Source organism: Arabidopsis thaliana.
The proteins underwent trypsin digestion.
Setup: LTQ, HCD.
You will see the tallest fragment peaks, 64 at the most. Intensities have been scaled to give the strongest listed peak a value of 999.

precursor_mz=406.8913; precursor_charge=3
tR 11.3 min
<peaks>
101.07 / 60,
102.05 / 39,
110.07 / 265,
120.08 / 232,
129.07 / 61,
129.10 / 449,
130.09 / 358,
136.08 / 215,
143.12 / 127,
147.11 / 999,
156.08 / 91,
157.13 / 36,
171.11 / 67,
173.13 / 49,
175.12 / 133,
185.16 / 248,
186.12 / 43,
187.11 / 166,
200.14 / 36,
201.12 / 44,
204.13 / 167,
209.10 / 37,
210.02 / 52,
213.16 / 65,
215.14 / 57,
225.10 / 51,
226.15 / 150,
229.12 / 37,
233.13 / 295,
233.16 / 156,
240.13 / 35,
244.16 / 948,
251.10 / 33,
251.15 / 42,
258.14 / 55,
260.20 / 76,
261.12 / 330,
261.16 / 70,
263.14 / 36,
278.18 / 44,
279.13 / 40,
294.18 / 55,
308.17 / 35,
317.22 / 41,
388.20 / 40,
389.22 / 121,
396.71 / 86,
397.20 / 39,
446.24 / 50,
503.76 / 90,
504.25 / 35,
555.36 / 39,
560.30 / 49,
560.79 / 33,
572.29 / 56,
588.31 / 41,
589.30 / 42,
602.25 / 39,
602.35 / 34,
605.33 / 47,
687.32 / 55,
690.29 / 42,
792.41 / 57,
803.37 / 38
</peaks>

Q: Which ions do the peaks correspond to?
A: y1 = 147.11, y2 = 204.13, y3 = 317.22, y7 = 792.41, y7(2+) = 396.71, y8(2+) = 446.24, y9(2+) = 503.76, y10(2+) = 560.30, b2 = 213.16, y1-H2O = 129.10, y1-NH3 = 130.09, y2-H2O = 186.12, y2-NH3 = 187.11, y7-NH3(2+) = 388.20, a2 = 185.16, immonium H = 110.07

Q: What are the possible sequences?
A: VLDVSHNHIGK
Confidence in the match: confident

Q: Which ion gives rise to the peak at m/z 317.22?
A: That peak, m/z 317.22, is y3: the last 3 residues (IGK), charge 1+.

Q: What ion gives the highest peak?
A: The ion observed at m/z 147.11 is y1. It represents the last residue (K), charge 1+.

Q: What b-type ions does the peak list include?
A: b2.

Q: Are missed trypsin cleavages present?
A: Zero missed sites.